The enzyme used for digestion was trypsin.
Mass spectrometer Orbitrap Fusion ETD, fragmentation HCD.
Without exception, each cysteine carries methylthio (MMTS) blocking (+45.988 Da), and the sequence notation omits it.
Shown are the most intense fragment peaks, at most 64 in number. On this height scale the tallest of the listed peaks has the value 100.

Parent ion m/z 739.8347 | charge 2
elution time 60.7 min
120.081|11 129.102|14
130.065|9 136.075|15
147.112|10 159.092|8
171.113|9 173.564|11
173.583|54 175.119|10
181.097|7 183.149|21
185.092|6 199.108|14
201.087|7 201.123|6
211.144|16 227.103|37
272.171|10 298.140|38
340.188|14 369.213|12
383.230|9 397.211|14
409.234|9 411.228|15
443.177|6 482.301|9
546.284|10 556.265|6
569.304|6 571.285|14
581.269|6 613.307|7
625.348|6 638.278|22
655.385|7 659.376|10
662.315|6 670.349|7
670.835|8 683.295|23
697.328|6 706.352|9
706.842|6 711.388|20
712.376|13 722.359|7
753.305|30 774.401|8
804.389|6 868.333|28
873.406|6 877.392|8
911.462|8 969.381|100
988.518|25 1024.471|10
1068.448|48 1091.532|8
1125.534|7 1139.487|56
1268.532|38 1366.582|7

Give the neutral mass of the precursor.
It comes to 1477.655 Da, via (m/z − 1.00728) × 2.

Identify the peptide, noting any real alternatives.
LPEAVTDDCGSLGR, probability 0.99

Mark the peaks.
175.119 y(1)+, 638.278 y(6)+, 753.305 y(7)+, 868.333 y(8)+, 969.381 y(9)+, 1068.448 y(10)+, 1139.487 y(11)+, 1268.532 y(12)+, 683.295 y(13)++, 211.144 b(2)+, 340.188 b(3)+, 411.228 b(4)+, 183.149 a(2)+, 383.230 a(4)+, 171.113 AV internal, 199.108 PE-CO internal, 201.087 EA internal, 201.123 VT internal, 227.103 PE internal, 298.140 PEA internal, 397.211 PEAV internal

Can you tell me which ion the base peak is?
m/z 969.381 is labelled y(9)+, which refers to the last 9 residues (TDDCGSLGR), charge 1+.

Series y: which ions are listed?
y1, y6, y7, y8, y9, y10, y11, y12 and y13.